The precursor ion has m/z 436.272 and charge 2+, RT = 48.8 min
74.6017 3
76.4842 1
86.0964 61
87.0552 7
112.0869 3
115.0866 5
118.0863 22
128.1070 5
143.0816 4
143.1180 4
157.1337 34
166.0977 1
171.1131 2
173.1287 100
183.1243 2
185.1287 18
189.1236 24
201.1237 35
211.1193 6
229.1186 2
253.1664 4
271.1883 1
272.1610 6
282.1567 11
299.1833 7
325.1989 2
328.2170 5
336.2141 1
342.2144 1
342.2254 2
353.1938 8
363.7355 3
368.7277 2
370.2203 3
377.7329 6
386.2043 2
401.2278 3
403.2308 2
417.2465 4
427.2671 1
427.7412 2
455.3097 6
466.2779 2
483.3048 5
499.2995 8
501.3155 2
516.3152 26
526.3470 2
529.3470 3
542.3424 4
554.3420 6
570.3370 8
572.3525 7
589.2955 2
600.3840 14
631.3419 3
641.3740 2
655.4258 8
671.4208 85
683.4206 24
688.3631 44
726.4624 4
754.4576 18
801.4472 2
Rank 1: SLAARAIAV, high
Chemical formula: C38H70N12O11
Calculated monoisotopic mass: 870.5287 Da
Bonds covered: 7 of 8
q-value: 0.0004
Protein: AT-rich interactive domain-containing protein 1A (ARID1A, O14497)
Position in protein: 2179-2187
Fragment matches: a2 173.13, y7 671.42, imm L/I 86.10, b2 201.12, int LA-CO 157.13, y2 189.12, b7 683.42, y1 118.09, b8 754.46, int LA 185.13, y6 600.38, b6 570.34, b5 499.30, a7 655.43, int AAR 299.18, b8^2 377.73, b3 272.16, int AA-CO 115.09, a6 542.34, a8 726.46, int AA 143.08, imm R-NH3 112.09, int AARA 370.22, y5 529.35, b8-H2O^2 368.73, y2-H2O 171.11, y7^2 336.21, b7^2 342.21, precursor-H2O^2 427.27

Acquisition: The sample analysed here came from Homo sapiens. Recorded for this sample: run type: fraction series; strain: SK-N-MC expressing HLA-A*02:01; material: cells; health: Ewing sarcoma; treatment: interferon gamma; dose: 100 IU/mL; time: 24 h; extract: HLA class I peptides (bb7.2 immunoprecipitation); fraction: 7. There was no protease digestion in this experiment. Mass spectrometer Orbitrap Fusion, fragmentation HCD.